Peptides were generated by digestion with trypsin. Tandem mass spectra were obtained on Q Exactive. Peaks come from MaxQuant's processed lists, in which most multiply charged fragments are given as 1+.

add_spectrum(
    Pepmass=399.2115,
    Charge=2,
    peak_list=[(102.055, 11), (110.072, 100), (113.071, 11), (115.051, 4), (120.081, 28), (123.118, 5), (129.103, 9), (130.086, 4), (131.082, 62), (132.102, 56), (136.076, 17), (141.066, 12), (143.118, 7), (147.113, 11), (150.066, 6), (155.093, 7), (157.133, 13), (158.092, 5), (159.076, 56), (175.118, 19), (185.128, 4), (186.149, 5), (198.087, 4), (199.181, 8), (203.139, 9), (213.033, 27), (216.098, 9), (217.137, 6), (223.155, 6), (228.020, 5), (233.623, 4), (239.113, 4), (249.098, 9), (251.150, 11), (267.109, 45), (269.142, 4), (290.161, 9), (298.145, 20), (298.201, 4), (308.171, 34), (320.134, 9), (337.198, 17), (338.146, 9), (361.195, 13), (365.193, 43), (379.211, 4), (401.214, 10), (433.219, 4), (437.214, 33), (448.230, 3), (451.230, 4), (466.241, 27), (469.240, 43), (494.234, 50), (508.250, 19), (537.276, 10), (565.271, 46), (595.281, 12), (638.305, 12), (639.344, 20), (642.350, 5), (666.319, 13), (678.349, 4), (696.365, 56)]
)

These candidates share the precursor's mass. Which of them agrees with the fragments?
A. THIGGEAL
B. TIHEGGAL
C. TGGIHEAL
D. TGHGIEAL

The answer is C. Matched b and y ion counts: 9 for A, 6 for B, 12 for C and 10 for D.

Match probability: 99%
Fragment assignments: 132.102 = y1, 203.139 = y2, 469.240 = y4, 639.344 = y6, 696.365 = y7, 159.076 = b2, 216.098 = b3, 466.241 = b5, 233.623 = b5++, 595.281 = b6, 298.145 = b6++, 666.319 = b7, 185.128 = y2-H2O, 451.230 = y4-H2O, 678.349 = y7-H2O, 141.066 = b2-H2O, 198.087 = b3-H2O, 448.230 = b5-H2O, 131.082 = a2, 115.051 = internal-GG, 223.155 = internal-IH-CO, 239.113 = internal-HE-CO, 249.098 = internal-HE-H2O, 251.150 = internal-IH, 267.109 = internal-HE, 308.171 = internal-GIH, 320.134 = internal-HEA-H2O, 338.146 = internal-HEA, 365.193 = internal-GGIH, 437.214 = internal-GIHE, 102.055 = imm E, 110.072 = imm H